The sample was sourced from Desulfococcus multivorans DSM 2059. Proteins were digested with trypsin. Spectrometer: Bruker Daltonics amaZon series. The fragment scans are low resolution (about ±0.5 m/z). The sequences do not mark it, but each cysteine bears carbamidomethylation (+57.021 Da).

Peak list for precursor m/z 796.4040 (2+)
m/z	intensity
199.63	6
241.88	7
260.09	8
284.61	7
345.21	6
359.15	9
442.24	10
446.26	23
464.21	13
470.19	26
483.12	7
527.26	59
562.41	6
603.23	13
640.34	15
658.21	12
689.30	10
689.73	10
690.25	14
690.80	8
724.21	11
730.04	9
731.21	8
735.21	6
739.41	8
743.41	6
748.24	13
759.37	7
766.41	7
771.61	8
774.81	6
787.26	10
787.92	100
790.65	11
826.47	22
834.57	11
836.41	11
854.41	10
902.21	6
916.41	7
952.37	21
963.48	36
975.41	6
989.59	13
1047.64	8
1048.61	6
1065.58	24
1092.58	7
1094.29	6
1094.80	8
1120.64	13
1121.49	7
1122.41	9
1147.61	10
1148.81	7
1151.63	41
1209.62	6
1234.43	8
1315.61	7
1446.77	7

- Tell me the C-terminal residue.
  K (lysine).

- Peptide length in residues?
  15 amino acid residues.

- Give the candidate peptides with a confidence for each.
  EGADVMYSVIGPEPK 99%

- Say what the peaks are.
  345.21: a4, 470.19: y4, 527.26: y5, 603.23: b6, 640.34: y6, 739.41: y7, 748.24: b7-H2O, 766.41: b7, 787.26: precursor-H2O^2+, 826.47: y8, 952.37: b9, 989.59: y9, 1065.58: b10, 1120.64: y10, 1121.49: y10 iso1, 1122.41: b11